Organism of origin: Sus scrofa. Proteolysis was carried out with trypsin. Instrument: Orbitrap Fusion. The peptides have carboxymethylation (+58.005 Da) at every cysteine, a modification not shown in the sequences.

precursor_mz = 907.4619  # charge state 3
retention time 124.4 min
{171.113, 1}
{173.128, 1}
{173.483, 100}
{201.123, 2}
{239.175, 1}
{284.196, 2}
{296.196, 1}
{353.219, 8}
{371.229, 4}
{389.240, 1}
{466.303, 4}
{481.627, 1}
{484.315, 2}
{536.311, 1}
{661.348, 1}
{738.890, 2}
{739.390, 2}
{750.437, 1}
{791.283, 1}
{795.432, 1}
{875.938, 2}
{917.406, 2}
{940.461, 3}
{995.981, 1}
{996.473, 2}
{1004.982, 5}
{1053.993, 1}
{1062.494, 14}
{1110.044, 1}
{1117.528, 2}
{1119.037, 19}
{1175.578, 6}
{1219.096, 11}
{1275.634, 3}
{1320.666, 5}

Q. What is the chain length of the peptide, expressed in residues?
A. Residue count: 24.

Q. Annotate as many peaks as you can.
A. 389.240 y3 +LEK, 536.311 y4 +F, 750.437 y6 +LT, 1320.666 y12, 738.890 y13 2+ +R, 795.432 y14 2+ +L, 875.938 y15 2+ +C, 940.461 y16 2+ +E, 1004.982 y17 2+ +E, 1062.494 y18 2+ +D, 1119.037 y19 2+ +L, 1175.578 y20 2+ +I, 1219.096 y21 2+ +S, 1275.634 y22 2+ +I, 171.113 b2 +GI, 284.196 b3 +I, 371.229 b4 +S, 484.315 b5 +I, 995.981 y17-H2O 2+, 996.473 y17-NH3 2+, 353.219 b4-H2O, 466.303 b5-H2O, 173.128 internal IS-CO, 201.123 internal IS, 739.390 y13 2+ isotope

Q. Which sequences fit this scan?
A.
#1 GIISILDEECLRPGEATDLTFLEK [0.99]